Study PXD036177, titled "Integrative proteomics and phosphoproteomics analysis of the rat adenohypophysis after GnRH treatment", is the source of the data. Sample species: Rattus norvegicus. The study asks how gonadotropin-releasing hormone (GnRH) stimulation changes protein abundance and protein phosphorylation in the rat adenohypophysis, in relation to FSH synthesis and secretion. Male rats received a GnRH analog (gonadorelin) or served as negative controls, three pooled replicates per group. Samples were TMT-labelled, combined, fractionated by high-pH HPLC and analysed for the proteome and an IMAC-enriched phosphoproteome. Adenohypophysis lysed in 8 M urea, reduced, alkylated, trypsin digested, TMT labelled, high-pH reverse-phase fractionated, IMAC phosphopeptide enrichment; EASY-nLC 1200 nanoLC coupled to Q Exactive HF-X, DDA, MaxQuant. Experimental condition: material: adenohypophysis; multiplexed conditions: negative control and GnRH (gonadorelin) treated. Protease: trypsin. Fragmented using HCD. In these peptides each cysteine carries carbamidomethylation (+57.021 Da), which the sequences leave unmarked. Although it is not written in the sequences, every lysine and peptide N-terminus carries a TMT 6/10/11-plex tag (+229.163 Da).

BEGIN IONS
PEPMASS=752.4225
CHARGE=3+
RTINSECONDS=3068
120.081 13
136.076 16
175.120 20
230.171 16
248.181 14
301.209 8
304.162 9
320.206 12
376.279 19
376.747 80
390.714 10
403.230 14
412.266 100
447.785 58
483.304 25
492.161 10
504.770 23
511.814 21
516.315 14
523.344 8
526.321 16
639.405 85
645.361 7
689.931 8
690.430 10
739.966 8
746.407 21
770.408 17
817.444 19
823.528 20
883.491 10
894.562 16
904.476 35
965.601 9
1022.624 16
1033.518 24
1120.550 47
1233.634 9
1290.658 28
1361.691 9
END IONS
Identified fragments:
  639.41 b5
  1120.55 y10
  904.48 y8
  1290.66 y12
  1033.52 y9
  746.41 y6
  175.12 y1
  823.53 b7
  817.44 y7
  894.56 b8
  230.17 tag ion
  1022.62 b10
  526.32 b4
  516.32 y4
  403.23 y3
  1233.63 y11
  304.16 y2
  965.60 b9
  1361.69 y13
  301.21 b1
  645.36 y5
ID: APGALLAAAGLSESATEIVER (prob. 0.99)
Precursor mass error: +3.8 ppm | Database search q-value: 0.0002 | Source protein: Vacuolar protein sorting-associated protein 51 homolog (Vps51, A6HZC7) | Species: Rattus norvegicus | Neutral mass: 2254.246 Da